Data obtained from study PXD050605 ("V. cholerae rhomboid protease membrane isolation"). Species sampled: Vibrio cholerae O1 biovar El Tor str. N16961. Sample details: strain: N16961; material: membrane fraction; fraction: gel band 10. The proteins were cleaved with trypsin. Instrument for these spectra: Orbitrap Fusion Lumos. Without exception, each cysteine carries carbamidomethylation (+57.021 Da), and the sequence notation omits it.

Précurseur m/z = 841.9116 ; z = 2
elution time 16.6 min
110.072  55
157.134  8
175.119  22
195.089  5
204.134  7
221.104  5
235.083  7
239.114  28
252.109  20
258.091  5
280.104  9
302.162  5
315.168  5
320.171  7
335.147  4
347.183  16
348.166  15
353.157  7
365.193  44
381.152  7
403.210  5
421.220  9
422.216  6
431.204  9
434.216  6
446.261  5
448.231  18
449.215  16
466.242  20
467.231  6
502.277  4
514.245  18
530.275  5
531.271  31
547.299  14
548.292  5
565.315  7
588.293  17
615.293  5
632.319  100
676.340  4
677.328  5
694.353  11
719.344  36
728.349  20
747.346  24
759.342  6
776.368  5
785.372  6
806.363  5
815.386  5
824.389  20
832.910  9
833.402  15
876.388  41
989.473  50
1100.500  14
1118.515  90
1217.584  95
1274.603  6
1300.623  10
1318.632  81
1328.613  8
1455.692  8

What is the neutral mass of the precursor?
1681.809 Da, from (m/z − 1.00728) × 2.

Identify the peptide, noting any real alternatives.
INHTVELEDTPCVR
Chance of being right: 0.99
Runners-up: none found

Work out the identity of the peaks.
y1 175.119, y3 434.216, y4 531.271, y5 632.319, y6 747.346, y7 876.388, y8 989.473, y9 1118.515, y10 1217.584, y11 1318.632, y12 1455.692, y12(2+) 728.349, y13(2+) 785.372, b3 365.193, b4 466.242, b5 565.315, b6 694.353, y4-NH3 514.245, y5-NH3 615.293, y9-H2O 1100.500, y11-H2O 1300.623, y12-H2O(2+) 719.344, y13-H2O(2+) 776.368, b3-H2O 347.183, b3-NH3 348.166, b4-H2O 448.231, b4-NH3 449.215, b5-H2O 547.299, b6-H2O 676.340, b6-NH3 677.328, parent-H2O(2+) 832.910, parent-NH3(2+) 833.402, internal HT-H2O 221.104, internal HT 239.114, internal NH 252.109, internal PC 258.091, internal NHT-H2O 335.147, internal NHT 353.157, H immonium 110.072

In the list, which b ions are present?
b3, b4, b5 and b6.

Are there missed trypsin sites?
None.